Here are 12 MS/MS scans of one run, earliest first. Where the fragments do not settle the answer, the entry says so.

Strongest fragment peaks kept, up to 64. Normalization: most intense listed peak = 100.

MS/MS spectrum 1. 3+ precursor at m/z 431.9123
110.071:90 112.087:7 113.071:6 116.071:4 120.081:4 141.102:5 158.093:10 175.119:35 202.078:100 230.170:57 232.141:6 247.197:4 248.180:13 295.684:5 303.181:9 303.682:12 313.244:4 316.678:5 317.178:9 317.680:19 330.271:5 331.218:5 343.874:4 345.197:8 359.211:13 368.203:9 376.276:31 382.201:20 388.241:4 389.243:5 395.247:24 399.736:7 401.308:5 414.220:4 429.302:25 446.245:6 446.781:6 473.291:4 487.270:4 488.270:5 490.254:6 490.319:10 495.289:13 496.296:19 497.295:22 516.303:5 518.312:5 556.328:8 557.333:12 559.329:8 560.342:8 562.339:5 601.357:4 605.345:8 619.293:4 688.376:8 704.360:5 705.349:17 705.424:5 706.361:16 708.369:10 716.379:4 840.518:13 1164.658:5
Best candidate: K[+229.1629]AMEDNK[+229.1629] [60%]
Peaks accounted for: intact tag 230.17; y3 2+ 303.18; a1 330.27; b4 2+ 345.20; y1 376.28; a2 401.31; b2 429.30; y2-NH3 473.29; y2 490.32; b3 560.34; y3 605.35; y4-H2O 716.38

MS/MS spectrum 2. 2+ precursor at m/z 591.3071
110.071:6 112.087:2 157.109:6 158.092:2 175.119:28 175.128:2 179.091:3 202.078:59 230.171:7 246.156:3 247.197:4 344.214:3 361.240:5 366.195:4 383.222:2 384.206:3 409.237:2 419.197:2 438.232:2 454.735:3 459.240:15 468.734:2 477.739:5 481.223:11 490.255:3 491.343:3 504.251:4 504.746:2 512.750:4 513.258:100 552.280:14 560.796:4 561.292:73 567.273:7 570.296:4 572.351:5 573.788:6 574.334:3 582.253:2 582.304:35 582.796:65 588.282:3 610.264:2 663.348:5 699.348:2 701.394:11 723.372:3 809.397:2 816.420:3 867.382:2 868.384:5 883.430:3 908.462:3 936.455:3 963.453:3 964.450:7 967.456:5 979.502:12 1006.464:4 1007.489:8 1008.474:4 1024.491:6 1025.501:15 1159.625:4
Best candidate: [+229.1629]-NDEQVVAR with a sodium ion in place of a proton (+21.982 Da); the site is not settled [90%]
Peaks accounted for: imm. R-NH3 112.09; y1-H2O 157.11; y1-NH3 158.09; y1 175.12; intact tag 230.17; y2 246.16; b1 344.21; b2 481.22; y5 572.35; precursor-H2O 2+ 582.30; precursor-NH3 2+ 582.80; b3 610.26; y6 701.39; a6 908.46; b6 936.46; a7 979.50; b7 1007.49

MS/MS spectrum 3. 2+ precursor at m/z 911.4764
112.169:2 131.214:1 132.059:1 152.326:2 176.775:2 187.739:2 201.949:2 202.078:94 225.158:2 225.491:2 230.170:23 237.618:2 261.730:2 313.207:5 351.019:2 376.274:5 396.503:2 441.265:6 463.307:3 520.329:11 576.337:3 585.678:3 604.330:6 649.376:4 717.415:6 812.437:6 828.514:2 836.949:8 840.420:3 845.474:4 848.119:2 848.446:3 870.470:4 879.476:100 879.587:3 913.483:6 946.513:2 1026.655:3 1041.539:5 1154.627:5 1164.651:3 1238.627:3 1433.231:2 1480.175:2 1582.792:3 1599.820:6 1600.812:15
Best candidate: [+229.1629]-M[+15.9949]QYLQTYEGSK[+229.1629] [90%]
Peaks accounted for: intact tag 230.17; y1 376.27; b2-CH4SO 441.27; y2 463.31; y3 520.33; b3-CH4SO 604.33; y4 649.38; b4-CH4SO 717.42; y5 812.44; b5-CH4SO 845.47; precursor-CH4SO 2+ 879.48; y6 913.48; b6-CH4SO 946.51; y7 1041.54; y8 1154.63; b8-CH4SO 1238.63

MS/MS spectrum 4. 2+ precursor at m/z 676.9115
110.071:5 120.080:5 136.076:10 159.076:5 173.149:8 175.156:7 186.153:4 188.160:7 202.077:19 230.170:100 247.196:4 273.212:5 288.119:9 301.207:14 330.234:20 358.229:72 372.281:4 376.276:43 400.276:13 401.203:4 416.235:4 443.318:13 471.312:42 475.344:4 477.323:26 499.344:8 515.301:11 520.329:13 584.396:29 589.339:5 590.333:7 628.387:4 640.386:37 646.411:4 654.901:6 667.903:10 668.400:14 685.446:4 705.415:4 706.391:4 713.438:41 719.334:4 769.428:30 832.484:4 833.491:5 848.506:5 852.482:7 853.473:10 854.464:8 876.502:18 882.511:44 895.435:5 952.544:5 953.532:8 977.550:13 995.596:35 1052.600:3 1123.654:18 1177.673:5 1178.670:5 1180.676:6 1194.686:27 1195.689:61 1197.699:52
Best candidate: [+229.1629]-AVVFADGSK[+229.1629] via the M+1 peak [55%]
Peaks accounted for: imm. F 120.08; intact tag 230.17; a1 273.21; b1 301.21; a2 372.28; y1 376.28; b2 400.28; b3 499.34; y3 520.33; b4 646.41; y5 706.39; b6 832.48; b6 13C 833.49

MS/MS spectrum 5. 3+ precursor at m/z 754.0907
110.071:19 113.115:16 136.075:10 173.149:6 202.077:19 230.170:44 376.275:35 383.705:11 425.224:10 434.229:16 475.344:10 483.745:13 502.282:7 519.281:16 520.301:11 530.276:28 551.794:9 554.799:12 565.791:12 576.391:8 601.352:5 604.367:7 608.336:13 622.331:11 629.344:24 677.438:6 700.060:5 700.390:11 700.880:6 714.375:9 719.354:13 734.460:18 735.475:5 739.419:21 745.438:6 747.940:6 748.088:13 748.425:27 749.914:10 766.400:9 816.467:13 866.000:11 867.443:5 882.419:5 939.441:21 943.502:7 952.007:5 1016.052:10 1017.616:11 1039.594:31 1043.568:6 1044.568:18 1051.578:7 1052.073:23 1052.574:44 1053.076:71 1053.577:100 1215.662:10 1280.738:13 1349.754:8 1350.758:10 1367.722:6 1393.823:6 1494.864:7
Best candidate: unassigned

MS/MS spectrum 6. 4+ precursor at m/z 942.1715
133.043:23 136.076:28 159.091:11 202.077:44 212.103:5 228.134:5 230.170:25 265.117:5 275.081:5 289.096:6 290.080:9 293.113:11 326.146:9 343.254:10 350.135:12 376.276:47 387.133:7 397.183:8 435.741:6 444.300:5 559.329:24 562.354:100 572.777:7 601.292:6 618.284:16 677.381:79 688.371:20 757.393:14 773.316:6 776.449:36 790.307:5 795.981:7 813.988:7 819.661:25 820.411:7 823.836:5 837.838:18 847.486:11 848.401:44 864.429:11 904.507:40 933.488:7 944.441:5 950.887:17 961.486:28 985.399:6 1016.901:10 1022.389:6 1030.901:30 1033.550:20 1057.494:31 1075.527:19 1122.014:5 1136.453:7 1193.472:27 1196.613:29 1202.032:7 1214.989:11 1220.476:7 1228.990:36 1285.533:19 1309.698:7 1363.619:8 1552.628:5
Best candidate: no reliable match

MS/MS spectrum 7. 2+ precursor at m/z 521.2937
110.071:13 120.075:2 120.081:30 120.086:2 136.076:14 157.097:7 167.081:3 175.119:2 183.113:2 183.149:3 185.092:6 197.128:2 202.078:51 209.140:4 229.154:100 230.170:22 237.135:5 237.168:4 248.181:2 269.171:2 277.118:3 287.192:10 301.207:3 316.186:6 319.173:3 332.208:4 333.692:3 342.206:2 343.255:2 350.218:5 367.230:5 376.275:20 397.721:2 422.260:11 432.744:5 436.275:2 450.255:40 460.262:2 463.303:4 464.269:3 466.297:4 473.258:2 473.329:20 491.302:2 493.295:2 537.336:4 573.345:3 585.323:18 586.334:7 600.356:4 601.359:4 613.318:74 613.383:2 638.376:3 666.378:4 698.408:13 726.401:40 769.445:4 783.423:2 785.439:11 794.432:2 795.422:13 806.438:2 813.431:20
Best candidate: [+229.1629]-GYYLSPL [90%]
Peaks accounted for: imm. Y 136.08; internal SP-CO 157.10; internal SP-H2O 167.08; internal SP 185.09; y2 229.15; intact tag 230.17; b1 287.19; y3 316.19; a2 422.26; b2 450.26; a3 585.32; b3 613.32; a4 698.41; b4 726.40; a5 785.44; b5-H2O 795.42; b5 813.43

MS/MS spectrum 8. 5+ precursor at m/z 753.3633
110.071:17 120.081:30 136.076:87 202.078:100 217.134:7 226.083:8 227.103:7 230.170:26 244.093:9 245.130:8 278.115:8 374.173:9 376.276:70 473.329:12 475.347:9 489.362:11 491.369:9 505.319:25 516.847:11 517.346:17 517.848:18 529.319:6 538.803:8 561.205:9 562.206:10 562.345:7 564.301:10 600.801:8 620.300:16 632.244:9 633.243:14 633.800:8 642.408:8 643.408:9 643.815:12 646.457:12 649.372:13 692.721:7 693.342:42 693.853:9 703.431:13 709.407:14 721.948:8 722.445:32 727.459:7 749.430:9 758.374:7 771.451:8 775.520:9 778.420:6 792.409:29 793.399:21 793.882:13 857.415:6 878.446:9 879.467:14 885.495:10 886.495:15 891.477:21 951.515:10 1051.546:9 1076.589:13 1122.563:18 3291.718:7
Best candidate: [+229.1629]-GNYEVVYNPSYEELYQAEVSPENQGFEK[+229.1629] + a sodium ion in place of a proton (+21.982 Da) (site open) [40%]
Peaks accounted for: imm. F 120.08; imm. Y 136.08; intact tag 230.17; y1 376.28; y2 505.32; b3 564.30; y9 2+ 643.82; b4 693.34; y4 709.41; b5 792.41; y12 2+ 793.40; y13 2+ 857.42; b6 891.48; y6 951.52

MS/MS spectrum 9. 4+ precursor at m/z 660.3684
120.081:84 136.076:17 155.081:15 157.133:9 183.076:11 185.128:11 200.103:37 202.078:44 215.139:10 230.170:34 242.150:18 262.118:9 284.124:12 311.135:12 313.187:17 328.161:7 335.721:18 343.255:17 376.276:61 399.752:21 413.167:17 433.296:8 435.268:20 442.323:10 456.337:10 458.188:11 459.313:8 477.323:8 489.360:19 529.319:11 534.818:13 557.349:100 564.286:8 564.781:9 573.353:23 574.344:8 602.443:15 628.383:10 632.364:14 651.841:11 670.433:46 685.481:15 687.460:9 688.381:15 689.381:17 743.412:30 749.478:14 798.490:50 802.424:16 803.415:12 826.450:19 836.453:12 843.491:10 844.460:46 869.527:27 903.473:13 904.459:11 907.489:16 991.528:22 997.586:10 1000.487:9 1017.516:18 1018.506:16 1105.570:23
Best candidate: [+229.1629]-IVDLQAQAQLALQNTNDNT[-18.0106]K[+229.1629] [65%]; or [+229.1629]-IVDLQAQAQLALQNTND[-18.0106]NTK[+229.1629] [20%]
Too few site-determining ions to place the modification firmly.
Peaks accounted for, taking the likeliest candidate: intact tag 230.17; internal LQA 313.19; internal QAQ 328.16; b1 343.26; y1 376.28; b2 442.32; y2 459.31; b3 557.35; y8-H2O 2+ 564.29; y8-NH3 2+ 564.78; y3 573.35; b4 670.43; y4 688.38; b5 798.49; y5 802.42; b6 869.53; y6 903.47; b7 997.59; y7-NH3 1000.49; y7 1017.52

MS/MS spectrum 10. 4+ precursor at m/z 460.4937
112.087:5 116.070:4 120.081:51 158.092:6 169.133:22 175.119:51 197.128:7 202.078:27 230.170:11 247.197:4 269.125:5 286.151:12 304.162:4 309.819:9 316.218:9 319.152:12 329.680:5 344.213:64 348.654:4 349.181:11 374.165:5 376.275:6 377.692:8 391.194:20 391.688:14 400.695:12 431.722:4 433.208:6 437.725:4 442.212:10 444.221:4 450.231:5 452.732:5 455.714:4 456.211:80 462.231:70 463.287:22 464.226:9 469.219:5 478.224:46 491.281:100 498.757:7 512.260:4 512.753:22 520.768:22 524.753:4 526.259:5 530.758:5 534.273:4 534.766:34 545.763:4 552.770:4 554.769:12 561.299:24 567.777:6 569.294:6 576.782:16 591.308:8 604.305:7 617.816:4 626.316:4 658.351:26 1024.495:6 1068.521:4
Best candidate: [+229.1629]-NFPVTELIPVASER and a calcium ion in place of two protons (+37.947 Da), position not fixed by the fragments [90%]
Peaks accounted for: imm. R-NH3 112.09; imm. F 120.08; y1-NH3 158.09; internal PV-CO 169.13; y1 175.12; internal PV 197.13; intact tag 230.17; y2-H2O 286.15; y2 304.16; a1 316.22; y6 2+ 329.68; b1 344.21; y3-NH3 374.17; y3 391.19; y4-H2O 444.22; y4 462.23; a2 463.29; b2 491.28; y9 2+ 526.26; y5 561.30; y10-H2O 2+ 567.78; y10 2+ 576.78; y11 2+ 626.32; y6 658.35; b7 1068.52

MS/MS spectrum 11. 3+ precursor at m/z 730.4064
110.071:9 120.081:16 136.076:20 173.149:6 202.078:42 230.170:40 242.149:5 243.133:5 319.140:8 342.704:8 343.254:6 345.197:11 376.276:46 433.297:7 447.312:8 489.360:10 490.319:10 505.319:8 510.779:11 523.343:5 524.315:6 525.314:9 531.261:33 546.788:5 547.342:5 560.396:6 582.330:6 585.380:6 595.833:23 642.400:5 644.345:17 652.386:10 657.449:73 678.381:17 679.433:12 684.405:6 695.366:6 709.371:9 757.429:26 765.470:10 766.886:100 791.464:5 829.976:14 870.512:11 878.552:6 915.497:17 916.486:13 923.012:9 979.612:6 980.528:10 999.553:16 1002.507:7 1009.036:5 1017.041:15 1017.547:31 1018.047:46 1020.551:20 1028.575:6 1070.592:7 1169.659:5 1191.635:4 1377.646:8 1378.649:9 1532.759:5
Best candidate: [+229.1629]-DADLLIEAVPEDPAIK[+229.1629] plus a sodium ion in place of a proton (+21.982 Da), site not determined [90%]
Peaks accounted for: intact tag 230.17; b1 345.20; y1 376.28; y2 489.36; y7 2+ 510.78; b3 531.26; y3 560.40; y9 2+ 595.83; b4 644.35; y4 657.45; b5 757.43; y13 2+ 829.98; b6 870.51; y15 2+ 923.01; b7 999.55; y7 1020.55; b8 1070.59; b9 1169.66; b12 1532.76

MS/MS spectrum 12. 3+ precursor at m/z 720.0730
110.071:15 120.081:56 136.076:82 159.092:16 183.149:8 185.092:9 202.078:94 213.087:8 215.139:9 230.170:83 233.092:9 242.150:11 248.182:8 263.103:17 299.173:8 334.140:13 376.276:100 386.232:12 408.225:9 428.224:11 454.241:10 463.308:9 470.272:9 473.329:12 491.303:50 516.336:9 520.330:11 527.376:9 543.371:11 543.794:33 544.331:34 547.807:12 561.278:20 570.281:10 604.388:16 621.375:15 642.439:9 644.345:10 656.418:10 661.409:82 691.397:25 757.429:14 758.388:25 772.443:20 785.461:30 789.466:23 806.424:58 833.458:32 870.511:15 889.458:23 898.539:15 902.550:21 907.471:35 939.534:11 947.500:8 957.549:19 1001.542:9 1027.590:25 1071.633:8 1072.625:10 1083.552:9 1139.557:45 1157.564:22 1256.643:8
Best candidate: [+229.1629]-SGGIFDTYSVLQGIDK[+229.1629] [90%]
Peaks accounted for: imm. F 120.08; imm. Y 136.08; intact tag 230.17; internal LQ 242.15; internal FD 263.10; internal LQG 299.17; y1 376.28; y5-H2O 2+ 386.23; y2 491.30; a4 516.34; b4 544.33; y3 604.39; y4 661.41; b5 691.40; y5-NH3 772.44; y5 789.47; b6 806.42; b7-H2O 889.46; y6 902.55; b7 907.47; y8-NH3 1071.63; b9-H2O 1139.56; b9 1157.56; b10 1256.64

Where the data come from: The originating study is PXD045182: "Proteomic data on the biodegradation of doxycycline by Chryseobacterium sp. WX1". The origin of the sample is Chryseobacterium sp. P567. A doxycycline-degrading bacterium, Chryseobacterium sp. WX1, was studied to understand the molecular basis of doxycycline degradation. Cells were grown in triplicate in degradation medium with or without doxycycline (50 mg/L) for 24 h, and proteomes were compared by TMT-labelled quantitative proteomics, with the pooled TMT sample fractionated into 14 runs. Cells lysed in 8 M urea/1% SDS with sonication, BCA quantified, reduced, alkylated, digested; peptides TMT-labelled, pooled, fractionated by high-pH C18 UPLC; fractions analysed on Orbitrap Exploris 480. For digestion, trypsin was used. Spectra were acquired by HCD fragmentation; the instrument was Orbitrap Exploris 480.